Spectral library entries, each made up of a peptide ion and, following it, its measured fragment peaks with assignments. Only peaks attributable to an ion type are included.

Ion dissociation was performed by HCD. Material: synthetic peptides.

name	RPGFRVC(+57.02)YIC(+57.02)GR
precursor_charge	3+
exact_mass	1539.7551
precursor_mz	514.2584
Peak m/z;norm. int. [%];assignment
508.585;100;p-NH3^3+
692.835;85;y11^2+
505.256;21;y4
508.256;15;p-H2O^3+
684.325;14;y11-NH3^2+
392.171;14;y3
157.109;12;y1-H2O
136.076;11;immonium Y
175.119;11;y1
575.304;10;b9^2+
644.308;10;y10^2+
133.043;9;immonium C(cam)
518.761;9;b8^2+
828.346;9;y6
683.829;9;b11^2+
112.087;8;immonium R-NH3
597.326;8;b5-NH3
696.391;8;b6-NH3
462.225;7;y11^3+
307.680;7;b5^2+
655.319;6;b10^2+
158.093;6;y1-NH3
361.199;5;int. GFR
375.145;4;y3-NH3
927.416;4;y7
856.426;4;b7-NH3
458.251;4;b4
232.140;4;y2
120.081;4;immonium F
Chance of being right: 0.99